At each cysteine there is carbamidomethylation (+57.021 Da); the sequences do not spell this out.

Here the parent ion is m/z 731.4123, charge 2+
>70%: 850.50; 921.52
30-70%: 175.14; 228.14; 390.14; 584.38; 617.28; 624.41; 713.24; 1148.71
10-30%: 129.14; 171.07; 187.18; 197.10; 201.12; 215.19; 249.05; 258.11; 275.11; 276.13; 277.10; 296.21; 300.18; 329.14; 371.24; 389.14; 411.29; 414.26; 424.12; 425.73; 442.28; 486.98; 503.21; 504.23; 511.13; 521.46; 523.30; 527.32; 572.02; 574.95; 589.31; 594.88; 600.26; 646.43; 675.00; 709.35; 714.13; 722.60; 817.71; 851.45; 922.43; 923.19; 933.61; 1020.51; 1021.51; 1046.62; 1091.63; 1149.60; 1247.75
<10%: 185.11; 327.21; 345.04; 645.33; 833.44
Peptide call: LTVGAVAHEGPIAAR (confidence 0.99)
Mods: none
Formula: C64H108N20O19
Error: +0.1 ppm
Cleavages seen: 11 of 14
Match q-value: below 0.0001
From protein: Dihydroorotase (pyrC, I7GAC5)
Residues the ladder does not order: P11-A14
Peak assignments:
* 921.52 = y9
* 850.50 = y8
* 584.38 = y6
* 624.41 = y13^2
* 713.24 = y7
* 1148.71 = y12
* 228.14 = y2-18
* 175.14 = y1
* 425.73 = y8^2
* 851.45 = y8 iso1
* 1020.51 = y10
* 296.21 = b3-18
* 215.19 = b2
* 1247.75 = y13
* 187.18 = a2
* 714.13 = y7 iso1
* 527.32 = y5
* 442.28 = b5
* 675.00 = y14^2
* 197.10 = b2-18
* 574.95 = y12^2
* 523.30 = b6-18
* 722.60 = precursor-18^2
* 1149.60 = y12 iso1
* 414.26 = a5
* 1091.63 = y11
* 371.24 = b4
* 922.43 = y9 iso1
* 300.18 = y3-17
* 833.44 = y8-17

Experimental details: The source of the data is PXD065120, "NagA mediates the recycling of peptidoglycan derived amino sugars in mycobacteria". Species: Mycolicibacterium smegmatis. Sample details: material: whole cells; medium: Middlebrook 7H9; time: mid-exponential phase (OD600 0.8); genotype: nagA deletion mutant. Proteolytic enzyme: trypsin. The mass spectrometer was Orbitrap Fusion. Expect fragment mass errors of up to 0.5 m/z.